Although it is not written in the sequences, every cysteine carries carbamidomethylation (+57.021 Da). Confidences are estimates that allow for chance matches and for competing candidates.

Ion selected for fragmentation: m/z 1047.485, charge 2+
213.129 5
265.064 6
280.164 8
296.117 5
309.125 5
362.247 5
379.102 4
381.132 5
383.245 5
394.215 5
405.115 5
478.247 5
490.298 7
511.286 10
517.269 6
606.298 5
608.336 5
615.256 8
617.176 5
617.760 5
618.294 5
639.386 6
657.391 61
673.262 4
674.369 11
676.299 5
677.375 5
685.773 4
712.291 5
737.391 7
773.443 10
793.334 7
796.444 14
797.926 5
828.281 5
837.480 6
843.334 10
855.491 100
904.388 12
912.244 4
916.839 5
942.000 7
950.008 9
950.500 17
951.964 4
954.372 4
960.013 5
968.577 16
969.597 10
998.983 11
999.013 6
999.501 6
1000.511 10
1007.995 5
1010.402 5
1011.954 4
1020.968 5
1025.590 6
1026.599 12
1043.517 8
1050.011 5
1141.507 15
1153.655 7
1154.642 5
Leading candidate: S(ph)PAS(ph)PLNNQGIPTPAQLTK
Assignment confidence: high
Elemental formula: C84H142N24O34P2
Calculated mass: 2092.9596 Da
Backbone bonds with an ion: 6 of 18
Source protein: BTB/POZ domain-containing protein KCTD1 (KCTD1, Q719H9)
Organism: Homo sapiens
Order not shown by the fragments: S1-S4, P5-N8, P12-T13, P14-K19
Assigned peaks: 657.391 = y6; 855.491 = y8; 968.577 = y9; 1025.590 = y10; 1153.655 = y11; 796.444 = y15^2; 639.386 = y6-H2O; 837.480 = y8-H2O; 405.115 = b4-H3PO4; 615.256 = b6-H3PO4; 843.334 = b8-H3PO4; 1141.507 = b11-H3PO4; 511.286 = PAQLT internal; 608.336 = PTPAQL internal

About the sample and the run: The sample was sourced from Homo sapiens. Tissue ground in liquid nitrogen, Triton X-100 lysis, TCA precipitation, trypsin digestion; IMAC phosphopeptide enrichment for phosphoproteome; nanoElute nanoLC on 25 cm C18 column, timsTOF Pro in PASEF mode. The enzyme used for digestion was trypsin.